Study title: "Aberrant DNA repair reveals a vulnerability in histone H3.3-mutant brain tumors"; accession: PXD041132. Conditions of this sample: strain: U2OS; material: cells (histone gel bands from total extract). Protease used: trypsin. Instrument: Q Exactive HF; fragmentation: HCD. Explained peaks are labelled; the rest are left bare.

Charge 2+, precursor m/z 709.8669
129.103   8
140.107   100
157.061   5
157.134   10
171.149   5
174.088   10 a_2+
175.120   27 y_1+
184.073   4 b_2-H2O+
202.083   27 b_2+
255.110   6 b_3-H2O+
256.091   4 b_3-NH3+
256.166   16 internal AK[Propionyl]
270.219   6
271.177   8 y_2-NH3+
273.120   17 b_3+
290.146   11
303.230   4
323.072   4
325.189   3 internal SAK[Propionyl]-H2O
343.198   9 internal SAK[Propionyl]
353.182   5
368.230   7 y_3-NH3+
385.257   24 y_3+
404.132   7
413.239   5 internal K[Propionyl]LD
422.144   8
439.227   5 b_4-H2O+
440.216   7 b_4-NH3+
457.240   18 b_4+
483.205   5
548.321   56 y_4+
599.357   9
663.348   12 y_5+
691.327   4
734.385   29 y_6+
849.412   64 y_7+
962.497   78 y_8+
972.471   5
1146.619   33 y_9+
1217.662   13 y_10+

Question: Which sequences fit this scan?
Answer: NSAK[Propionyl]LDADYPLR
Conf.: high

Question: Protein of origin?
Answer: Density-regulated protein (DENR, O43583), residues 19 to 30.

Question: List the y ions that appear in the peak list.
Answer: y1, y3, y4, y5, y6, y7, y8, y9 and y10.